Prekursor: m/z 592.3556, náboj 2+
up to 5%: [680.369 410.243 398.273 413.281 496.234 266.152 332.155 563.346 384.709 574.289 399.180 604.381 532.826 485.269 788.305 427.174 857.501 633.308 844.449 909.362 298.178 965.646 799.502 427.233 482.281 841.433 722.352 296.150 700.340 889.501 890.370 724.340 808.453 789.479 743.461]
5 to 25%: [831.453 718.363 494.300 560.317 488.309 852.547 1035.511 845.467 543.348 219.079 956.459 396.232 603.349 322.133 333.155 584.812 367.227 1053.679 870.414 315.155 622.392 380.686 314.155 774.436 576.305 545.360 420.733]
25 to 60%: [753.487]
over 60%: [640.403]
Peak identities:
y5 543.348
y6 +P 640.403
y7 +L 753.487
y8 +V 852.547
y9 +L 965.646
b2 +MS 219.079
y6-H2O 622.392
b3-H2O 314.155
int(PTV) 298.178
int(PPTVV) 494.300
Proposed peptide: MSLVLPPTVVK
Posterior probability: 0.99
Modifications: none; Molecular formula: C55H98N12O14S; Monoisotopic mass: 1182.7046 Da; Precursor mass error: -6.7 ppm; Matched intensity: 40%; Bonds covered: 5 of 10; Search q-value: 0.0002; Measured neutral mass: 1182.697 Da; Stretches of unproven order: M1-S2, P7-K11

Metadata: Sample from Mus musculus. Digestion protease: trypsin. For these measurements the instrument was timsTOF Pro. Fragment m/z values are singly charged equivalents where a charge could be assigned, and as recorded otherwise.